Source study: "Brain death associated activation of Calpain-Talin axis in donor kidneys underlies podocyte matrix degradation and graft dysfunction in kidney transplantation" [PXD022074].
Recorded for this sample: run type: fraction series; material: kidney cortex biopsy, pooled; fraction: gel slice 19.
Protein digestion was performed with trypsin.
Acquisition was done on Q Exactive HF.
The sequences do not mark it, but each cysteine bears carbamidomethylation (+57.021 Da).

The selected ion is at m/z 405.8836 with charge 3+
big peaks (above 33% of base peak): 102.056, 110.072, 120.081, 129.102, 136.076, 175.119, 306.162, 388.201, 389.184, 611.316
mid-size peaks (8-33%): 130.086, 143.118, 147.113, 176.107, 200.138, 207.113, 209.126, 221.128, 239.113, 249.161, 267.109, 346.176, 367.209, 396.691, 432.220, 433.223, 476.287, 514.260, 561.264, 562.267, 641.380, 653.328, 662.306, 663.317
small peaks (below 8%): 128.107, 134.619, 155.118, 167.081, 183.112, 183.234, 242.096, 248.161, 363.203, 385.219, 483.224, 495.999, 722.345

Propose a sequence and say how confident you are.
- KAYLEPEHTK (confidence 0.99)

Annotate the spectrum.
102.06 is imm(E), 110.07 is imm(H), 129.10 is y1-H2O+, 130.09 is y1-NH3+, 136.08 is imm(Y), 147.11 is y1+, 183.11 is b2-NH3+, 200.14 is b2+, 248.16 is y2+, 306.16 is y5++, 346.18 is b3-NH3+, 363.20 is b3+, 367.21 is y3-H2O+, 385.22 is y3+, 476.29 is b4+, 514.26 is y4+, 611.32 is y5+, 722.35 is y6-H2O+

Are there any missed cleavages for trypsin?
Cleavage was missed after K1, for a total of 1.